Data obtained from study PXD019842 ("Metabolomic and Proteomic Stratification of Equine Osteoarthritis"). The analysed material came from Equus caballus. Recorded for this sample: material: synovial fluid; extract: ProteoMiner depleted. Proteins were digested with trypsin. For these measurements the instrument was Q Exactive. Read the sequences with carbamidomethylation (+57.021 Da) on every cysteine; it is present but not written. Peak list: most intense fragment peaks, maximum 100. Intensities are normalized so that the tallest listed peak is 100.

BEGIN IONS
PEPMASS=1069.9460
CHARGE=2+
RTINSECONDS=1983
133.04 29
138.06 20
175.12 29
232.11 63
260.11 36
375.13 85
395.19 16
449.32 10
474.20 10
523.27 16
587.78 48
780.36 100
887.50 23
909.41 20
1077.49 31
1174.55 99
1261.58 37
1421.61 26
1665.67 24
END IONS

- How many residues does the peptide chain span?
  It has 19 residues.

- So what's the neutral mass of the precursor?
  2137.877 Da, which is the difference m/z − 1.00728 multiplied by 2.

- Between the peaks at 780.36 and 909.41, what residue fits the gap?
  The difference is 129.05, which corresponds to glutamate (E), residue mass 129.04.

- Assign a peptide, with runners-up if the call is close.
  CVDVDECSPPAEPCGPGHR 0.99

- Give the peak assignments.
  133.04 [a1]; 175.12 [y1]; 232.11 [a2]; 260.11 [b2]; 375.13 [b3]; 395.19 [internal-PPAE]; 474.20 [b4]; 523.27 [y5]; 587.78 [y11 2+]; 780.36 [y7]; 909.41 [y8]; 1077.49 [y10]; 1174.55 [y11]; 1261.58 [y12]; 1421.61 [y13]; 1665.67 [y15]

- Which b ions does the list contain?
  b2, b3 and b4.